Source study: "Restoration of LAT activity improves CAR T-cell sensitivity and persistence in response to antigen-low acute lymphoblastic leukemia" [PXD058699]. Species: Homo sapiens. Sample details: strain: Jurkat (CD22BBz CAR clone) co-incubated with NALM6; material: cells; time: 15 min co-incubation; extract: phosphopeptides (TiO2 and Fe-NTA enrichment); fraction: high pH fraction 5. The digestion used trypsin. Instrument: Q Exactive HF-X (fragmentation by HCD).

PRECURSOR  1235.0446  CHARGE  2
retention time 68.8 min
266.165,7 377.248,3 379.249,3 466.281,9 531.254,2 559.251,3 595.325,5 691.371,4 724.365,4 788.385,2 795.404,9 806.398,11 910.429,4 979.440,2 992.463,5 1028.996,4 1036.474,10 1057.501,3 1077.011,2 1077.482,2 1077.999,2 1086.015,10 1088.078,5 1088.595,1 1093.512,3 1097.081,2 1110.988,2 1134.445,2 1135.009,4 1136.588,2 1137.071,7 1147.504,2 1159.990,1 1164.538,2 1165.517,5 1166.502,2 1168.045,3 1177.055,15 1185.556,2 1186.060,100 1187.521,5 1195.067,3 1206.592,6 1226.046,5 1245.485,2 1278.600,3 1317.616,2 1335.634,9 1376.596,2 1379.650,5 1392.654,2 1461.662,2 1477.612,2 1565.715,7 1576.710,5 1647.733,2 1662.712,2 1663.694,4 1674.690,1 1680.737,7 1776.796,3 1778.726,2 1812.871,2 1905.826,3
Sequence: AEGGPFK(+4)DGETLEGS(ph)DAEESLDK(+4)
Estimated confidence: 99%
Not ruled out: none close
Mods: a SILAC label on K7, phosphorylation on S15 and a SILAC label on K23
Elemental formula: C99H146[2H]8N25O46P
Monoisotopic mass: 2468.0720 Da
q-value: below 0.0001
Organism: Homo sapiens
Residues the ladder does not order: A1-E2, G3-F6, G9-E10
Fragment assignments: 266.17 is y2, 377.25 is int(PFK(+4)), 379.25 is y3, 466.28 is y4, 531.25 is a6, 559.25 is b6, 595.33 is y5, 691.37 is b7, 724.37 is y6, 788.39 is b8-H2O, 795.40 is y7, 806.40 is b8, 910.43 is y8, 992.46 is b10, 1029.00 is y19-H3PO4²⁺, 1036.47 is y10-H3PO4, 1057.50 is y20-H3PO4²⁺, 1086.02 is y21-H3PO4²⁺, 1093.51 is b11, 1110.99 is b22-H3PO4²⁺, 1134.45 is y10, 1135.01 is y21²⁺, 1159.99 is b22²⁺, 1165.52 is y11-H3PO4, 1186.06 is precursor-H3PO4²⁺, 1206.59 is b12, 1226.05 is precursor-H2O²⁺, 1245.49 is y11-H2O, 1278.60 is y12-H3PO4, 1317.62 is b13-H2O, 1335.63 is b13, 1379.65 is y13-H3PO4, 1392.65 is b14, 1477.61 is y13, 1565.72 is y15-H3PO4, 1576.71 is b16-H3PO4, 1647.73 is b17-H3PO4, 1663.69 is y15, 1674.69 is b16, 1680.74 is y16-H3PO4, 1776.80 is b18-H3PO4, 1778.73 is y16, 1812.87 is y17-H3PO4, 1905.83 is b19-H3PO4